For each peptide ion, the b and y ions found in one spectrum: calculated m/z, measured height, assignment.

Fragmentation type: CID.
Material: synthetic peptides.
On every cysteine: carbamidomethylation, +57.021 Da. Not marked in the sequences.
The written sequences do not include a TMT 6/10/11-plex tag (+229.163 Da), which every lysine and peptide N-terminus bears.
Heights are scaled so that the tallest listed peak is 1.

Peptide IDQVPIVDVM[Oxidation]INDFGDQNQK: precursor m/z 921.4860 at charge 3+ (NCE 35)
(343.254, 0.10) = b1
(376.276, 0.50) = y1
(431.235, 0.03) = y5 2+
(458.281, 0.08) = b2
(504.334, 0.23) = y2
(533.280, 0.17) = y7 2+
(586.340, 0.11) = b3
(590.793, 0.10) = y8 2+
(618.377, 0.31) = y3
(647.815, 0.15) = y9 2+
(685.408, 1.00) = b4
(704.357, 0.17) = y10 2+
(746.436, 0.39) = y4
(777.875, 0.21) = y11 2+
(782.461, 0.05) = b5
(827.409, 0.07) = y12 2+
(861.463, 0.21) = y5
(884.922, 0.11) = y13 2+
(895.545, 0.25) = b6
(934.456, 0.04) = y14 2+
(990.999, 0.03) = y15 2+
(994.613, 0.51) = b7
(1039.525, 0.13) = y16 2+
(1065.553, 0.30) = y7
(1089.059, 0.04) = y17 2+
(1109.640, 0.18) = b8
(1180.580, 0.14) = y8
(1208.709, 0.29) = b9
(1210.602, 0.16) = y19 2+
(1294.623, 0.22) = y9
(1355.744, 0.13) = b10
(1407.707, 0.05) = y10
(1468.828, 0.17) = b11
(1554.742, 0.01) = y11
(1582.871, 0.03) = b12
(1697.898, 0.09) = b13

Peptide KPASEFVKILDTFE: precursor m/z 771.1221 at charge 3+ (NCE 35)
(294.218, 0.11) = b1 2+
(295.129, 0.16) = y2
(378.263, 0.11) = b3 2+
(421.779, 0.11) = b4 2+
(486.300, 0.47) = b5 2+
(511.203, 0.05) = y4
(559.834, 0.37) = b6 2+
(587.428, 0.37) = b1
(609.368, 0.32) = b7 2+
(624.288, 0.05) = y5
(735.408, 0.05) = y10 2+
(737.372, 0.11) = y6
(755.518, 0.11) = b3
(787.997, 1.00) = b8 2+
(844.539, 0.58) = b9 2+
(862.969, 0.05) = y13 2+
(901.081, 1.00) = b10 2+
(958.595, 0.90) = b11 2+
(971.593, 0.05) = b5
(1009.119, 0.53) = b12 2+
(1082.653, 0.11) = b13 2+
(1094.630, 0.21) = y7
(1193.698, 0.11) = y8
(1217.729, 0.05) = b7
(1340.766, 0.11) = y9

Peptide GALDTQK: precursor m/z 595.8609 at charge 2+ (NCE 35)
(287.192, 0.07) = b1
(358.229, 0.13) = b2
(376.276, 0.29) = y1
(417.250, 0.02) = y5 2+
(452.769, 0.02) = y6 2+
(471.313, 0.12) = b3
(504.334, 0.09) = y2
(586.340, 1.00) = b4
(605.382, 0.79) = y3
(687.387, 0.08) = b5
(720.409, 0.16) = y4
(815.446, 0.10) = b6
(833.493, 0.23) = y5
(904.530, 0.06) = y6

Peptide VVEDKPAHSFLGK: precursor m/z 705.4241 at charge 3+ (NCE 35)
(329.239, 0.11) = b1
(376.276, 0.08) = y1
(428.307, 0.05) = b2
(433.297, 0.18) = y2
(459.274, 0.04) = y6 2+
(515.321, 0.19) = b5 2+
(543.319, 0.06) = y8 2+
(546.381, 0.17) = y3
(557.350, 0.11) = b3
(563.847, 0.04) = b6 2+
(599.366, 0.21) = b7 2+
(667.895, 0.55) = b8 2+
(672.377, 1.00) = b4
(693.450, 0.22) = y4
(711.411, 0.04) = b9 2+
(721.948, 0.98) = y9 2+
(779.461, 0.16) = y10 2+
(780.482, 0.32) = y5
(784.945, 0.13) = b10 2+
(841.488, 0.14) = b11 2+
(843.983, 0.10) = y11 2+
(869.998, 0.07) = b12 2+
(893.517, 0.39) = y12 2+
(917.541, 0.12) = y6
(988.578, 0.03) = y7
(1029.635, 0.06) = b5
(1085.630, 0.12) = y8
(1197.724, 0.03) = b7

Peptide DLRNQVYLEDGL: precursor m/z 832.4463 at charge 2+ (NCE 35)
(345.197, 0.14) = b1
(458.281, 0.01) = b2
(478.280, 0.08) = b6 2+
(546.277, 0.05) = y5
(559.811, 0.12) = b7 2+
(614.382, 0.03) = b3
(616.353, 0.11) = b8 2+
(680.875, 0.42) = b9 2+
(709.340, 0.03) = y6
(728.425, 0.01) = b4
(738.388, 1.00) = b10 2+
(766.899, 0.26) = b11 2+
(856.484, 0.03) = b5
(955.552, 0.09) = b6
(1118.616, 0.07) = b7
(1206.611, 0.01) = y10
(1231.700, 0.04) = b8
(1319.695, 0.13) = y11
(1360.742, 0.01) = b9

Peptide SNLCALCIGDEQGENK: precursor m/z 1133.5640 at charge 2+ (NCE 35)
(376.276, 0.07) = y1
(431.245, 0.11) = b2
(490.319, 0.20) = y2
(544.329, 0.12) = b3
(619.361, 0.04) = y3
(676.383, 0.29) = y4
(704.360, 0.32) = b4
(746.369, 0.02) = y11 2+
(775.397, 0.45) = b5
(804.441, 0.15) = y5
(861.903, 0.03) = y13 2+
(888.481, 0.60) = b6
(933.484, 0.93) = y6
(1048.512, 0.74) = y7
(1105.532, 0.99) = y8
(1161.596, 0.38) = b8
(1218.617, 0.54) = y9
(1333.644, 1.00) = b10
(1378.647, 0.58) = y10
(1462.687, 0.21) = b11
(1491.731, 0.32) = y11
(1562.768, 0.28) = y12
(1590.745, 0.13) = b12
(1647.767, 0.03) = b13
(1722.799, 0.26) = y13
(1776.809, 0.16) = b14
(1835.883, 0.06) = y14
(1890.852, 0.09) = b15
(1949.926, 0.04) = y15